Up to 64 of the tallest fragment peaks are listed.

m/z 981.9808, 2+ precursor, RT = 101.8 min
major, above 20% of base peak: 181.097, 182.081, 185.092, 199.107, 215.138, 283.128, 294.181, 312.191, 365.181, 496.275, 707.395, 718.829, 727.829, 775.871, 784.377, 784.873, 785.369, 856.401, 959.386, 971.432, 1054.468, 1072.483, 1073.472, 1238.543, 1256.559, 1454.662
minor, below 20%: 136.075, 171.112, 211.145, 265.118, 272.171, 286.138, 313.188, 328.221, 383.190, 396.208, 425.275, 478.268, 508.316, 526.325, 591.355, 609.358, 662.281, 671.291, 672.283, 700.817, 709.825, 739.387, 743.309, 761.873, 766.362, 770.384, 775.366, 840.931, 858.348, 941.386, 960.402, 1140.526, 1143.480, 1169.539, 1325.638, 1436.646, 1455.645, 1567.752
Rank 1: IPSKDEDADTPSPTLLTY - 0.99
Molecular formula: C86H135N19O33 | Explained intensity: 79% | Bond coverage: 11 of 17 | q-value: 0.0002 | Protein: Ladinin-1 (Lad1, P57016) | Species: Mus musculus | Neutral mass: 1961.947 Da | Termini: one end was not made by the enzyme
Peak identities:
182.08 → y1
283.13 → y2
396.21 → y3
707.40 → y6
211.15 → b2
785.37 → b7
856.40 → b8
971.43 → b9
1072.48 → b10
1169.54 → b11
1256.56 → b12
1454.66 → b14
727.83 → b14++
1567.75 → b15
784.38 → b15++
840.93 → b16++
265.12 → y2-H2O
1054.47 → b10-H2O
1238.54 → b12-H2O
1436.65 → b14-H2O
718.83 → b14-H2O++
775.37 → b15-H2O++
775.87 → b15-NH3++
171.11 → internal TP-CO
181.10 → internal TP-H2O
185.09 → internal PS
199.11 → internal TP
215.14 → internal TL
286.14 → internal TPS
294.18 → internal PTL-H2O
312.19 → internal PTL
313.19 → internal PSK
328.22 → internal TLL
383.19 → internal TPSP
425.28 → internal PTLL
496.28 → internal PSPTL
526.33 → internal PTLLT
609.36 → internal PSPTLL
672.28 → internal PSKDED
136.08 → imm. Y
784.87 → b15++ iso1

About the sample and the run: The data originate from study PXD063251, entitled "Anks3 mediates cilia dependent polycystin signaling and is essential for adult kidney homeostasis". Biological source: Mus musculus. Digestion: trypsin. MS instrument: Q Exactive Plus.